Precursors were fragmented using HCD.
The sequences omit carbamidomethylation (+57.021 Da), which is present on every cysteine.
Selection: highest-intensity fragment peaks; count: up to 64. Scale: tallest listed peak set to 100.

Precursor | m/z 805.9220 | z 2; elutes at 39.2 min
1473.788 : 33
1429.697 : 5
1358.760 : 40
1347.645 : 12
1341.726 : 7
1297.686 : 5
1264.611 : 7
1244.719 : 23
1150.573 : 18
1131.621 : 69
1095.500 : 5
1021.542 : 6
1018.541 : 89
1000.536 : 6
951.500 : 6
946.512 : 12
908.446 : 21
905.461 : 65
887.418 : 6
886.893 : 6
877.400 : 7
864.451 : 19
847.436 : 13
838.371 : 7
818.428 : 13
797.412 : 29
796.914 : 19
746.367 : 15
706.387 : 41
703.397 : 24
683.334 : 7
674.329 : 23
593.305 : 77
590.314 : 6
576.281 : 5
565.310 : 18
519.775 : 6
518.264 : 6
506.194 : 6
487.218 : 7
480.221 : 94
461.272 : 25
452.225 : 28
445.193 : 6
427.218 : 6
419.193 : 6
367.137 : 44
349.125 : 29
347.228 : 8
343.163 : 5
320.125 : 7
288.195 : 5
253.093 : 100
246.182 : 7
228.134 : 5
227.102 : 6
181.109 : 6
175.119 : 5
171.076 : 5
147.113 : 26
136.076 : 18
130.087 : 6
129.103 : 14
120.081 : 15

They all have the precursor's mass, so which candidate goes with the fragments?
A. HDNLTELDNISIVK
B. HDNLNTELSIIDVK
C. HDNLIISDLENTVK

C, which is HDNLIISDLENTVK. In terms of matched b and y ions, the counts are 10 for A, 10 for B and 23 for C.

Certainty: firm, 99%
Peak identities:
129.103,y1-H2O
130.087,y1-NH3
147.113,y1
228.134,int. NL
246.182,y2
253.093,b2
343.163,int. DNL
347.228,y3
349.125,b3-H2O
367.137,b3
445.193,int. SDLE
452.225,a4
461.272,y4
480.221,b4
565.310,a5
576.281,b5-NH3
590.314,y5
593.305,b5
674.329,b12-H2O++
683.334,b12++
703.397,y6
706.387,b6
796.914,p-H2O++
797.412,p-NH3++
818.428,y7
905.461,y8
908.446,b8
1000.536,y9-H2O
1018.541,y9
1021.542,b9
1131.621,y10
1150.573,b10
1244.719,y11
1264.611,b11
1341.726,y12-NH3
1347.645,b12-H2O
1358.760,y12
1473.788,y13